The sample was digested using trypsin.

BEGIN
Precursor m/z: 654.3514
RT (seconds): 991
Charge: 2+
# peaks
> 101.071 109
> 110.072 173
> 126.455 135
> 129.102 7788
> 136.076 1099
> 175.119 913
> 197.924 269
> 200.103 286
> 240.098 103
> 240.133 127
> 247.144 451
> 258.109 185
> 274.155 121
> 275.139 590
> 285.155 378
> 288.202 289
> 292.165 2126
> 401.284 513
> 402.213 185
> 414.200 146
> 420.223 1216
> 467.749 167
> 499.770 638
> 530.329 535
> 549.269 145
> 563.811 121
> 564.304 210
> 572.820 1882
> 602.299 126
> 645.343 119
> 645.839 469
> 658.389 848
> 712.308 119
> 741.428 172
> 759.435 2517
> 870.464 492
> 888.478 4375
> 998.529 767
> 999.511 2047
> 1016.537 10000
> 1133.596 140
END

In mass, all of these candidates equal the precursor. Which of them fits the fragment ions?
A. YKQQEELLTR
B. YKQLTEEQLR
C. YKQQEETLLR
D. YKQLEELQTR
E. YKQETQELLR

E. Matched fragment ions of the b and y series: 7 for A, 8 for B, 9 for C, 7 for D and 12 for E.

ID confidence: 99%
Explained peaks: 1016.537 [y8+] | 888.478 [y7+] | 759.435 [y6+] | 292.165 [b2+] | 999.511 [y8-NH3+] | 572.820 [y9++] | 420.223 [b3+] | 136.076 [imm(Y)] | 175.119 [y1+] | 658.389 [y5+] | 998.529 [y8-H2O+] | 499.770 [y8-H2O++] | 275.139 [b2-NH3+] | 530.329 [y4+] | 401.284 [y3+] | 870.464 [y7-H2O+] | 645.839 [prec-NH3++] | 288.202 [y2+] | 564.304 [y9-NH3++] | 258.109 [internal QE] | 402.213 [b3-H2O+] | 741.428 [y6-H2O+] | 549.269 [b4+] | 274.155 [b2-H2O+] | 563.811 [y9-H2O++] | 645.343 [prec-H2O++] | 101.071 [imm(Q)] | 240.098 [internal QE-H2O]